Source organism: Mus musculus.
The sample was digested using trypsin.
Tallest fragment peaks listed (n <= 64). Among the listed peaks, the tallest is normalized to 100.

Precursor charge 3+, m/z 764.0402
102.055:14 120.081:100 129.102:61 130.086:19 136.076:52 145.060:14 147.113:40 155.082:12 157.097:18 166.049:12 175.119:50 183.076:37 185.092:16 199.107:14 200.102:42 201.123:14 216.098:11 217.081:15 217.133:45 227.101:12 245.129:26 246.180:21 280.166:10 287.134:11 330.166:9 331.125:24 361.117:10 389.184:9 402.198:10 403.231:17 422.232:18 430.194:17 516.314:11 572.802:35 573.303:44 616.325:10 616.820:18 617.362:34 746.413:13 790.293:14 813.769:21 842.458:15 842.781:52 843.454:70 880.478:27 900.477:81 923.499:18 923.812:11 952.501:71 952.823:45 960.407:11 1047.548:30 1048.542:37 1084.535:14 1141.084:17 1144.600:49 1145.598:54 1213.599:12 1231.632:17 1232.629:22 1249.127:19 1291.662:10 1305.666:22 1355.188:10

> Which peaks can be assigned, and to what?
102.055  immonium E
120.081  immonium F
145.060  b2
175.119  y1
216.098  b3
331.125  b4
361.117  internal NMD
389.184  internal SPFG
402.198  a5
403.231  y3
422.232  y7^2
430.194  b5
516.314  y4
572.802  y10^2
573.303  y10^2+i
616.325  y11^2
617.362  y5
843.454  y7
900.477  y8
960.407  b10
1047.548  y9
1048.542  y9+i
1144.600  y10
1145.598  y10+i
1231.632  y11
1232.629  y11+i

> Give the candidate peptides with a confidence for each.
SGADVNMDIGVSPFGPETIIDR (prob. 0.99)

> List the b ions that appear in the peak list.
b2, b3, b4, b5 and b10.

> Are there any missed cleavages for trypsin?
None were missed.

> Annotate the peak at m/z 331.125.
The peak at m/z 331.125 belongs to b4, i.e. the first 4 residues (SGAD), charge 1+.